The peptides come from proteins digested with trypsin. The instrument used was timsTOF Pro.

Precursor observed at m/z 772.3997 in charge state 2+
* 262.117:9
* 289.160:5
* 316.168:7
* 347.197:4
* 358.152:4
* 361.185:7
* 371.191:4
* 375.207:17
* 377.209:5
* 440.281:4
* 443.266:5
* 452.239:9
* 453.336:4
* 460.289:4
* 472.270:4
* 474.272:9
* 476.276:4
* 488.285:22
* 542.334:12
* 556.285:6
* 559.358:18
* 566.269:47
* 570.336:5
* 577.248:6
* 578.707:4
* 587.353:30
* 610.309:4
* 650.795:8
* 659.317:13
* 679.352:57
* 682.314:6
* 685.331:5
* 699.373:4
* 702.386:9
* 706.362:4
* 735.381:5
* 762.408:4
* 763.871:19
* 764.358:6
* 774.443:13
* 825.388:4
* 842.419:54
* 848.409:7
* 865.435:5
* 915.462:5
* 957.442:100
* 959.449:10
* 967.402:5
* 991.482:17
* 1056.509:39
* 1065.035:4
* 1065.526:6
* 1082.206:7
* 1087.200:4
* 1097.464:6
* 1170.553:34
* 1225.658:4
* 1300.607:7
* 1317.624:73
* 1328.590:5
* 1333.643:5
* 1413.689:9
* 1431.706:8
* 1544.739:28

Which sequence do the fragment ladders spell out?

The precursor sits at m/z 772.3997 with charge 2+, so the neutral mass is 1542.785 Da.

y ladder, starting at 19.018 for water plus a proton, read from the C-terminus:
y2 289.160: +270.142 = perhaps N + R (order unknown)
y4 566.269: +277.109 = perhaps N + Y (order unknown)
y5 679.352: +113.083 = L/I
y6 842.419: +163.067 = Y
y7 957.442: +115.023 = D
y8 1056.509: +99.067 = V
y9 1170.553: +114.044 = N
y10 1317.624: +147.071 = F
From: last y ion; to: whole peptide (MH+); difference: 226.17 = a mass that would fit L/I + L/I

With a proton (1.007) as the starting point, the b ladder from the N-terminus reads:
b ion 488.285: +487.278 = residues left unassigned
b ion 587.353: +99.068 = V
b ion 702.386: +115.033 = D
b ion 865.435: +163.049 = Y

Sequence with mass gaps: <gap 226.17>FNVDYL<gap 277.109><gap 270.142>. Any L could be I.

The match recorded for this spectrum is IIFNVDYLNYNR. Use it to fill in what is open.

- II: calculated 226.168, observed 226.17
- NY: calculated 277.106, observed 277.109
- NR: calculated 270.144, observed 270.142
The whole peptide comes to 1542.783 Da, against 1542.785 measured.

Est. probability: 0.99
Peak annotations: internal-FN 262.117; y2 289.160; internal-FNV 361.185; a4 460.289; internal-IFNV 474.272; b4 488.285; a5 559.358; y4 566.269; b5-NH3 570.336; b5 587.353; y10-NH3++ 650.795; y10++ 659.317; y5 679.352; b6 702.386; precursor-NH3++ 763.871; y6-NH3 825.388; y6 842.419; b7-NH3 848.409; b7 865.435; y7 957.442; y8 1056.509; y9 1170.553; y10-NH3 1300.607; y10 1317.624; y11-NH3 1413.689